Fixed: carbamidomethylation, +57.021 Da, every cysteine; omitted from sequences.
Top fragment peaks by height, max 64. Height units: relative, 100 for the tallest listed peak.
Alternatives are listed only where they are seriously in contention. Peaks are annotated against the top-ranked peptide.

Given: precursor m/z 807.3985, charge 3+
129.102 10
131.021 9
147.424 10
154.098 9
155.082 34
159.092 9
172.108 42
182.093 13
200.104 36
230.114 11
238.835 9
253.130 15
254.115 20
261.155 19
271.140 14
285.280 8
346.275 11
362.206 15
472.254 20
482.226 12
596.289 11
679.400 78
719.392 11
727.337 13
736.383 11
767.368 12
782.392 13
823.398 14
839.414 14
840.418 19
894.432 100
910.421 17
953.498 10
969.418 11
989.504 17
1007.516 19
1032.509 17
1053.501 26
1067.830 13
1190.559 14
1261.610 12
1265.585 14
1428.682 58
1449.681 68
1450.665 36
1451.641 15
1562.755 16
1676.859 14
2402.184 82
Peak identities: y2 +NK = 261.155 | y3 +T = 362.206 | y6 +QYN = 767.368 | y9 +NAT = 1053.501 | y10 +H = 1190.559 | y11 +A = 1261.610 | y13 +TS = 1449.681 | y14 +I = 1562.755 | b2 +QA = 200.104 | b3 +A = 271.140 | y1-H2O = 129.102 | y4-NH3²⁺ = 230.114 | b2-H2O = 182.093 | b3-H2O = 253.130 | b3-NH3 = 254.115 | b8-H2O = 727.337 | b9-H2O = 840.418 | b10-H2O = 953.498 | a2 = 172.108
Putative peptide: QAASSATQLITSAHNATQYNTNK
Chance of being right: 0.90
Mods: none
Calculated monoisotopic mass: 2419.1728 Da
Backbone bonds with an ion: 10 of 22
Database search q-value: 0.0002
Protein's organism: Trichoplusia ni

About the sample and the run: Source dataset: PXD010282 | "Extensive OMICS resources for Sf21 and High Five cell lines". The study covers Spodoptera frugiperda and Trichoplusia ni. Experimental condition: strain: High Five; material: cells; extract: tryptic peptides, high pH reversed-phase prefractionated; method: MaxQuant Andromeda peak list, HCD FTMS. Digest: trypsin. Multiply charged fragments may be listed at their singly charged m/z, since the data were charge-deconvoluted.